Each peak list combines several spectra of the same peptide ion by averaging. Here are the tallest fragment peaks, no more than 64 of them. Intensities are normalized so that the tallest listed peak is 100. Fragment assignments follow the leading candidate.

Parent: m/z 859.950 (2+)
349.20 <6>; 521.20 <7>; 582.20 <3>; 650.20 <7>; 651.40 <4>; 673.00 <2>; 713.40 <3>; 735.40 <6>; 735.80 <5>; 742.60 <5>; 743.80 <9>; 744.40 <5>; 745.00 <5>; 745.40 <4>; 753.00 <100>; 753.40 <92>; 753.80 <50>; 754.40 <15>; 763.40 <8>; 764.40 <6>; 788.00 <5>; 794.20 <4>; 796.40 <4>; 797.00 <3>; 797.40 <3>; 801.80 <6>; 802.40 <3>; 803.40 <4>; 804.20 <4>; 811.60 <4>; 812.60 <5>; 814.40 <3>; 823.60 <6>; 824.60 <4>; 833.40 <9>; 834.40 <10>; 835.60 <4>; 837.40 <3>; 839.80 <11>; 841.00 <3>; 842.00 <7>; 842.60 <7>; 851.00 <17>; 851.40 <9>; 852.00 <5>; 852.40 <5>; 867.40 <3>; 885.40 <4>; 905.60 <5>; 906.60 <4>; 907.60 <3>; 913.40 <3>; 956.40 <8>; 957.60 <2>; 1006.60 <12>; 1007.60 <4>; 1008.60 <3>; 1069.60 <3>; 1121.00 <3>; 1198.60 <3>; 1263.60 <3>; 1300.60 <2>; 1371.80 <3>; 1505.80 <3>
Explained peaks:
- y3 +SSR, 349.20
- y5 +TA, 521.20
- y6 +E, 650.20
- y7 +L, 763.40
- y8 +A, 834.40
- y10 +TA, 1006.60
- y13 +GSL, 1263.60
- y16 2+ +PGS, 753.00
- y17 2+ +T, 803.40
- b8, 713.40
- b9 +T, 814.40
- b10 +A, 885.40
- b11 +A, 956.40
- b12 +L, 1069.60
- b13 +E, 1198.60
- y16-H2O 2+, 743.80
- b7-H2O, 582.20
- b9-H2O, 796.40
- b10-H2O, 867.40
- parent-H2O 2+, 851.00
- y8 isotope, 835.60
- b11 isotope, 957.60
- y10 isotope, 1007.60
Shortlist:
- ITPGSGSLTAALETASSR - very high
Modifications: none | Chemical formula: C71H123N21O28 | Calculated mass: 1717.8846 Da | Intensity explained: 41% | Backbone bonds with an ion: 10 of 17

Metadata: The origin of the sample is Danio rerio. The method of fragmentation was CID. Fragments were measured at unit resolution, so match them within 0.5 m/z.